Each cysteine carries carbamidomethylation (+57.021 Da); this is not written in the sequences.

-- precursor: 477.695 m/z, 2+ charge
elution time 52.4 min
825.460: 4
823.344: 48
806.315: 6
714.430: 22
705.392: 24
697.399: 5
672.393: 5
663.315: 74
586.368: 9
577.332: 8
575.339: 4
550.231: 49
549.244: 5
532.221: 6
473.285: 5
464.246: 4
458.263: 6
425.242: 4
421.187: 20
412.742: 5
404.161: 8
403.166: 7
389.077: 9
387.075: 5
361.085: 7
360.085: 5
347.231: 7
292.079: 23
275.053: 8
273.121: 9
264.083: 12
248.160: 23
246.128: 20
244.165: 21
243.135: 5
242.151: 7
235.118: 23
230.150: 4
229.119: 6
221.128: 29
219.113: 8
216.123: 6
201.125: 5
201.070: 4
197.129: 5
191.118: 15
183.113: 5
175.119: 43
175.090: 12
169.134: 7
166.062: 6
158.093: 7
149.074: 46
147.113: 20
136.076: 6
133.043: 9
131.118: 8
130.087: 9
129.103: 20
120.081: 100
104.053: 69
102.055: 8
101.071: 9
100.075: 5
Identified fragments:
175.119: y1
421.187: y3
550.231: y4
663.315: y5
823.344: y6
292.079: b2
158.093: y1-NH3
273.121: y2-NH3
404.161: y3-NH3
532.221: y4-H2O
806.315: y6-NH3
403.166: y6-H2O^2
264.083: a2
102.055: imm E
104.053: imm M
133.043: imm C(cam)
Likeliest peptide: MCIEMDR, probability 0.99
Mods: only the fixed ones
Elemental formula: C36H63N11O13S3
Monoisotopic mass: 953.3769 Da
Bond coverage: 5 of 6
Measured neutral mass: 953.375 Da

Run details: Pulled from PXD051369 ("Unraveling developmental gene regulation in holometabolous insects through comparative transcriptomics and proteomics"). Species sampled: Bombyx mori. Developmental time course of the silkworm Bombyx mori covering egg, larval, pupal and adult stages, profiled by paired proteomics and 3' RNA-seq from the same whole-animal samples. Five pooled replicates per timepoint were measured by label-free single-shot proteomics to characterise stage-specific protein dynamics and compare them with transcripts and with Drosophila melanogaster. Recorded for this sample: material: whole animal; time: egg, freshly laid (white); stage: egg. Protease for the digest: trypsin. Precursors were fragmented using HCD; instrument: Orbitrap Exploris 480.